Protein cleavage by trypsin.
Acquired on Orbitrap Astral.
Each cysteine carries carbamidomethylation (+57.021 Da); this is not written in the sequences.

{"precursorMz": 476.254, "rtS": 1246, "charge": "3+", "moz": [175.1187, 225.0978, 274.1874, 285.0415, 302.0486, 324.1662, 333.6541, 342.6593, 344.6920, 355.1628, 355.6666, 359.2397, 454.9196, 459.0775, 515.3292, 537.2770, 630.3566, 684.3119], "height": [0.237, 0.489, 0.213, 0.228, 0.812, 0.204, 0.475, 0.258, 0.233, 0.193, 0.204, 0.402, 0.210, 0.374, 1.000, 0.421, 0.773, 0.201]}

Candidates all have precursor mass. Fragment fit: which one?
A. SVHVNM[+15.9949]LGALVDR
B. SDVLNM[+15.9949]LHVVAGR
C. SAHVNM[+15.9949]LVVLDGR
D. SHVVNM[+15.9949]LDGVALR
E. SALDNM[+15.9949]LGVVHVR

D; SHVVNM[+15.9949]LDGVALR. Matched b and y fragment ions: 6 for A, 1 for B, 1 for C, 9 for D and 2 for E.

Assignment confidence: firm
Assignments: 175.1187 -> y1 +R | 359.2397 -> y3 +AL | 515.3292 -> y5 +GV | 630.3566 -> y6 +D | 225.0978 -> b2 +SH | 324.1662 -> b3 +V | 537.2770 -> b5 +VN | 684.3119 -> b6 +M[+15.9949] | 342.6593 -> b6^2+ | 333.6541 -> b6-18^2+ | 454.9196 -> precursor-64^3+